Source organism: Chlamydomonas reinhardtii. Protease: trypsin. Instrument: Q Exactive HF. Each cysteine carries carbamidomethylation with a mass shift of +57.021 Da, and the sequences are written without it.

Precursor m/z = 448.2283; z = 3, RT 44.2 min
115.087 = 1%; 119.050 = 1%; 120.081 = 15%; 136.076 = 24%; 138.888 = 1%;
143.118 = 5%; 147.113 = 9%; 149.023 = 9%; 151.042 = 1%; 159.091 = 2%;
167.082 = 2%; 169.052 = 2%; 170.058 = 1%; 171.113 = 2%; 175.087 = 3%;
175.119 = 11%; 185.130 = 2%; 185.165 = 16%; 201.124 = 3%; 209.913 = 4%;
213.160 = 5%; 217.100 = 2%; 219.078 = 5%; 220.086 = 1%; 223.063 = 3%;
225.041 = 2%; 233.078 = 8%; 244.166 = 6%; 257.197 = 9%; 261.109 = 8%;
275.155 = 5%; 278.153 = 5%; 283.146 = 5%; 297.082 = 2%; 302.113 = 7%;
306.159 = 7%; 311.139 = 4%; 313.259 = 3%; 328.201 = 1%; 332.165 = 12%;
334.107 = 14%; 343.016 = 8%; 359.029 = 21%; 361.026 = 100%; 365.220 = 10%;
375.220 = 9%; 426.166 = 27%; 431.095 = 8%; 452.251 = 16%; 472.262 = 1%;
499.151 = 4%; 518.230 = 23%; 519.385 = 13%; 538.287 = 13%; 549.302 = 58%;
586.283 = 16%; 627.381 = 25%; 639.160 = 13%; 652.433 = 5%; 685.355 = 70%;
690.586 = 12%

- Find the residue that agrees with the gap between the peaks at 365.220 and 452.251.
  The distance between the peaks is 87.031, which fits the residue mass of serine (S), 87.032.

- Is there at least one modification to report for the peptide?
  Yes. Modification(s): oxidation on M3.

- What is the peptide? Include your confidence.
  {"AIM[Oxidation]ADLYPSFAK": 0.99}

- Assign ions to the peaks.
  147.11  y1
365.22  y3
452.25  y4
549.30  y5
275.16  y5^2+
185.13  b2
332.17  b3
518.23  b5
201.12  y2-NH3
334.11  internal-M[Oxidation]AD
120.08  immonium F
136.08  immonium Y

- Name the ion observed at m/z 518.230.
  m/z 518.230 = b5; the first 5 residues (AIMAD), charge 1+.